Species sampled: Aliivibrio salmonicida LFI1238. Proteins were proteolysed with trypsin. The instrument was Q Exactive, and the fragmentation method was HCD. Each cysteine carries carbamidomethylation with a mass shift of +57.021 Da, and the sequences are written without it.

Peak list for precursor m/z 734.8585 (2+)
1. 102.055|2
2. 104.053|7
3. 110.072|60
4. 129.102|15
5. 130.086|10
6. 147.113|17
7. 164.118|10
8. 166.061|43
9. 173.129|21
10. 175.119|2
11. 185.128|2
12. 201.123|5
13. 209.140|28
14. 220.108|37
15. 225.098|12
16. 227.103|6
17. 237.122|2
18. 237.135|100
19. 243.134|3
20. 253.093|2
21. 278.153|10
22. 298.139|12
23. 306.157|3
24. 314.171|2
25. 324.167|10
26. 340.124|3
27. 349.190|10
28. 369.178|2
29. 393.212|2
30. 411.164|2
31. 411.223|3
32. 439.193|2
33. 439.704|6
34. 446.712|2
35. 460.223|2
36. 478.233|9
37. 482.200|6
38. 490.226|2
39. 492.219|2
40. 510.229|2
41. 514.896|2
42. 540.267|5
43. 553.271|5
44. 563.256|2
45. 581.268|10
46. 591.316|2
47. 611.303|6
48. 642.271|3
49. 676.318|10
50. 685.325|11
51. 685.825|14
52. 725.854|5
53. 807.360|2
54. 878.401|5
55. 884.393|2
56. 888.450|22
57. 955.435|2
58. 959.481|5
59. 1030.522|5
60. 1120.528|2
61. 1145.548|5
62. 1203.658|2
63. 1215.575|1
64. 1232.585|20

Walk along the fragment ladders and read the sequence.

The precursor ion at m/z 734.8585 carries charge 2+, so its neutral mass is 1467.702 Da.

Take water plus a proton (19.018) as the start and read the y series from the C-terminus:
y1 147.113: +128.095 = K
y2 278.153: +131.040 = M
y3 349.190: +71.037 = A
y4 478.233: +129.043 = E
y5 591.316: +113.083 = L/I
y(n) 888.450: +297.134 = a gap that this step does not resolve
y(n) 959.481: +71.031 = A
y(n) 1030.522: +71.041 = A
y(n) 1145.548: +115.026 = D
y(n) 1232.585: +87.037 = S
MH+ minus the last y ion: 236.12 = a gap that may be H + V (this step gives no order)

Reading the b ions from the N-terminus, with a proton (1.007) as the start:
b2 237.135: +236.128 = a gap that may be H + V (this step gives no order)
b3 324.167: +87.032 = S
b4 439.193: +115.026 = D
b5 510.229: +71.036 = A
b6 581.268: +71.039 = A
b8 807.360: +226.092 = a gap that may be E + P (this step gives no order)
b9 878.401: +71.041 = A
b11 1120.528: +242.127 = a gap that may be E + L/I, or K + N (this step gives no order)
Going from the last b ion to the whole peptide (MH+ minus water): 330.17 = a gap that this step does not resolve

These singly charged ions give only part of the sequence: <gap 236.128>SDAA<gap 226.092>ALEAMK. Mass does not tell L from I, so L stands for either.

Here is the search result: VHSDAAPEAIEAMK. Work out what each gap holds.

236.128 = VH (calculated 236.127)
226.092 = PE (calculated 226.095)
Peptide mass: 1467.703 Da (calculated).

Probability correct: 99%
Peaks accounted for:
- 102.055: Imm-E
- 104.053: Imm-M
- 110.072: Imm-H
- 129.102: y1-H2O
- 130.086: y1-NH3
- 147.113: y1
- 185.128: int. AI
- 209.140: a2
- 225.098: int. HS
- 227.103: int. PE
- 237.135: b2
- 243.134: int. IE
- 278.153: y2
- 298.139: int. APE
- 306.157: b3-H2O
- 314.171: int. EAI
- 324.167: b3
- 340.124: int. HSD
- 349.190: y3
- 369.178: int. AAPE
- 411.164: int. HSDA
- 411.223: int. PEAI
- 439.193: b4
- 439.704: b9++
- 460.223: y4-H2O
- 478.233: y4
- 492.219: b5-H2O
- 510.229: b5
- 540.267: int. PEAIE
- 553.271: a6
- 563.256: b6-H2O
- 581.268: b6
- 591.316: y5
- 611.303: int. PEAIEA
- 676.318: y13-H2O++
- 685.325: y13++
- 685.825: y13++ M+1
- 725.854: precursor-H2O++
- 807.360: b8
- 878.401: b9
- 888.450: y8
- 959.481: y9
- 1030.522: y10
- 1120.528: b11
- 1145.548: y11
- 1232.585: y12